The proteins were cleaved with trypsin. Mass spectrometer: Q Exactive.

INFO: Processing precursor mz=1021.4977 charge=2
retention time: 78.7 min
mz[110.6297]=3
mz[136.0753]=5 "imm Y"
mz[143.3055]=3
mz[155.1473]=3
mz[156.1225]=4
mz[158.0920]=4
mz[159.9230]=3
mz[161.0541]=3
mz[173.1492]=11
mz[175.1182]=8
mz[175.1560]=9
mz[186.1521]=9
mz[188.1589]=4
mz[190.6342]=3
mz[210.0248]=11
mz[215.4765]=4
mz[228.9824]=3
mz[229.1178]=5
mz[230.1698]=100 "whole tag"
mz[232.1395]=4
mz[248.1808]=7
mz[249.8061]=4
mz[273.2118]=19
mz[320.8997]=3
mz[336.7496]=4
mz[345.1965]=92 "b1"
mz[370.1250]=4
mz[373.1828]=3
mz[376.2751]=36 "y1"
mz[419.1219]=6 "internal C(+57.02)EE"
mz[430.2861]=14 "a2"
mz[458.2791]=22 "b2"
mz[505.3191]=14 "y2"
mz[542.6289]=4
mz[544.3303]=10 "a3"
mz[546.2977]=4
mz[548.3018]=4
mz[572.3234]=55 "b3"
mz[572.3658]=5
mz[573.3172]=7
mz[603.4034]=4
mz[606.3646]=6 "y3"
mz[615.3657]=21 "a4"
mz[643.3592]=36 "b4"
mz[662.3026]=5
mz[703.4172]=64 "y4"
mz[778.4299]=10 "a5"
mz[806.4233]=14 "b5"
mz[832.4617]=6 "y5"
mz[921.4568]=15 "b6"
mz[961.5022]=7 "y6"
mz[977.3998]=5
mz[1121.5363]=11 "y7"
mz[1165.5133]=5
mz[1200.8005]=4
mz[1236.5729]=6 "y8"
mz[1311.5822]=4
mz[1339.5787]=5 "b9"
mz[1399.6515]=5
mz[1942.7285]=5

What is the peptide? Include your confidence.
(+229.16)-DINAYN(+0.98)C(+57.02)EEPTEK(+229.16)
Certainty: high, 99%

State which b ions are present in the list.
b1, b2, b3, b4, b5, b6 and b9.

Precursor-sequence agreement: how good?
Theory gives m/z 1021.4931; the error is then +4.5 ppm.

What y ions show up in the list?
y1, y2, y3, y4, y5, y6, y7 and y8.

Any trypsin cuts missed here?
Zero missed sites.